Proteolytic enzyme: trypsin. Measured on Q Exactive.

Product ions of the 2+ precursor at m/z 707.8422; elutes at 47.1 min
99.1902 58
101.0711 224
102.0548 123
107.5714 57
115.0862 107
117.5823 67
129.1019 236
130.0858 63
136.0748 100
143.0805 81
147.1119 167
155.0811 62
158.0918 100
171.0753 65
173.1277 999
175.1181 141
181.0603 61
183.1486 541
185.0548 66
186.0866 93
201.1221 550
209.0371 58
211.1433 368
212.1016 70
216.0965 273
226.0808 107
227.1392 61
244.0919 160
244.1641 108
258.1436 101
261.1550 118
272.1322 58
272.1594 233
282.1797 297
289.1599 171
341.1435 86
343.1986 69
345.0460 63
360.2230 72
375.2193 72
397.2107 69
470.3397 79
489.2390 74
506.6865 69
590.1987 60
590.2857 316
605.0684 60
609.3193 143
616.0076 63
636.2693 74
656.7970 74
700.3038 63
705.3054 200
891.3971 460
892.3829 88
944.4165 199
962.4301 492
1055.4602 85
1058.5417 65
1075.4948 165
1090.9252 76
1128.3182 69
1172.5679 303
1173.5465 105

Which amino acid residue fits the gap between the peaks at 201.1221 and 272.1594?
Difference 71.0373, in line with alanine (A) (residue mass 71.0371).

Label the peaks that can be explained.
147.11 is y1 +K; 375.22 is y3 +VE; 609.32 is y5 +SF; 201.12 is b2 +TV; 272.16 is b3 +A; 343.20 is b4 +A; 129.10 is y1-18; 130.09 is y1-17; 258.14 is y2-18; 1055.46 is y9-17; 173.13 is a2; 244.16 is a3; 101.07 is imm(Q); 102.05 is imm(E); 136.07 is imm(Y)

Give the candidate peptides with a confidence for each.
TVAAQGYDSFVEK (confident, 99%)
Likely interfering peptide: NEPLAWDTAENR, 2+, precursor 708.33. Ions: 175.12 is y1; 244.09 is b2; 289.16 is y2; 341.14 is b3; 489.24 is y4; 590.29 is y5; 962.43 is y8; 1172.57 is y10